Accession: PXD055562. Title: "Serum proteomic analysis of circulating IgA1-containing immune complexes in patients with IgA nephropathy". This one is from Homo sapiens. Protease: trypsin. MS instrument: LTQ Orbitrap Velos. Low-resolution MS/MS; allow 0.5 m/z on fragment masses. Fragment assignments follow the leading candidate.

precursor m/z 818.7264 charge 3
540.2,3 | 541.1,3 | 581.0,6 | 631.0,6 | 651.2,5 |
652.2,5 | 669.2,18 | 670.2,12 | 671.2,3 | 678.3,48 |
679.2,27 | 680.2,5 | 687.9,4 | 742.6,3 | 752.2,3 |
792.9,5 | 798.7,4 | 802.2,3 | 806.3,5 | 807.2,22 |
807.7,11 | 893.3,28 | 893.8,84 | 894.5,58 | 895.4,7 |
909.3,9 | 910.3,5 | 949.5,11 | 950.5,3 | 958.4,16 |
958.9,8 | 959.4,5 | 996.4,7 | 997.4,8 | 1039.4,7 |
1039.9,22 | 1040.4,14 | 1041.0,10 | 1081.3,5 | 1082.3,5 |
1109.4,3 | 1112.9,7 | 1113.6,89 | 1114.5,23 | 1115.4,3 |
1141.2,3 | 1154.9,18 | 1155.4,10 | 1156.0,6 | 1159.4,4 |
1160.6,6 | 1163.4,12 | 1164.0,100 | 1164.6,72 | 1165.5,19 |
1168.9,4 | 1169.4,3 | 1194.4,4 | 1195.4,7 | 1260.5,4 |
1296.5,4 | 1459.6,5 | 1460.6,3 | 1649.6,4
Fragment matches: 581.0 (y5), 678.3 (y6), 909.3 (y8), 996.4 (y9), 1159.4 (y10), 1260.5 (y11), 631.0 (y11^2), 893.8 (y16^2), 958.4 (y17^2), 1039.9 (y18^2), 1112.9 (y19^2), 1164.0 (y20^2), 540.2 (b4), 669.2 (b5), 1081.3 (b9), 541.1 (b9^2), 1194.4 (b10), 807.2 (y14-18^2), 651.2 (b5-18), 1154.9 (y20-18^2 or y20-17^2), 679.2 (y6 isotope), 910.3 (y8 isotope)
What it could be:
#1 KTFYEPGEEITYSCKPGYVSR (99%)
Molecular formula: C111H164N26O35S; Mass error: +0.0 ppm; Source protein: Beta-2-glycoprotein 1 (APOH, P02749); Position in protein: 38-58; Organism: Homo sapiens